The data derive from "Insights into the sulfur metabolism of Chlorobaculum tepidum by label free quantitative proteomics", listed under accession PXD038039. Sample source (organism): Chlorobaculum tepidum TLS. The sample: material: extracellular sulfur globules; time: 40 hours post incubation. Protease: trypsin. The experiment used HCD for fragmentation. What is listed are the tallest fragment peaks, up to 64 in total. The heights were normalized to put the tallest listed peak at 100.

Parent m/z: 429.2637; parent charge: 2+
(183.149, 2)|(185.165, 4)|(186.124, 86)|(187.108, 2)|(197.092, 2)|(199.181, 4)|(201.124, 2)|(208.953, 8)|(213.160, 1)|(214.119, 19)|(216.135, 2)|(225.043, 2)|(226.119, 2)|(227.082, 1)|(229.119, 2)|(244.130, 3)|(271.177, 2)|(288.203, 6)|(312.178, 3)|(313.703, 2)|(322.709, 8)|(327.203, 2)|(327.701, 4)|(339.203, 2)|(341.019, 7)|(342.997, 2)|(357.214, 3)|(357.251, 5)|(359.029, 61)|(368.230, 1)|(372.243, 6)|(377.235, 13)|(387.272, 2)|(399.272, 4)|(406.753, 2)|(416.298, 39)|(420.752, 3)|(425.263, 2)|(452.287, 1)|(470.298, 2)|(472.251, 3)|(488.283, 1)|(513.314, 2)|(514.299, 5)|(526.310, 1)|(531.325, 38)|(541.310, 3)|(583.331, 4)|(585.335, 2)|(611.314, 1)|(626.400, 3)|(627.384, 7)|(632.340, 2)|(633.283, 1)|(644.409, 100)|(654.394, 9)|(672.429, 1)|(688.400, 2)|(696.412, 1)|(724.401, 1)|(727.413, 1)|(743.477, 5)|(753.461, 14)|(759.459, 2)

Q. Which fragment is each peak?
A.
| m/z | ion |
|---|---|
| 644.409 | y(5) |
| 186.124 | a(2) |
| 416.298 | y(3) |
| 531.325 | y(4) |
| 214.119 | b(2) |
| 322.709 | y(5)(2+) |
| 627.384 | y(5)-NH3 |
| 288.203 | y(2) |
| 372.243 | y(6)(2+) |
| 743.477 | y(6) |
| 514.299 | y(4)-NH3 |
| 185.165 | int VL-CO |
| 399.272 | y(3)-NH3 |
| 420.752 | prec-NH3(2+) |
| 626.400 | y(5)-H2O |
| 244.130 | int DK |
| 357.214 | int LDK |
| 513.314 | y(4)-H2O |
| 327.203 | b(3) |
| 313.703 | y(5)-H2O(2+) |
| 470.298 | int LDKL |
| 197.092 | b(2)-NH3 |
| 271.177 | y(2)-NH3 |
| 201.124 | int LD-CO |
| 216.135 | int DK-CO |
| 229.119 | int LD |
| 213.160 | int VL |

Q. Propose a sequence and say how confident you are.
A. {"NVLDKLR": "99%"}

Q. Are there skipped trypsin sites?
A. 1 missed: after K5.

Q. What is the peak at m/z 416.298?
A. The signal at m/z 416.298 is annotated y(3): the last 3 residues (KLR), charge 1+.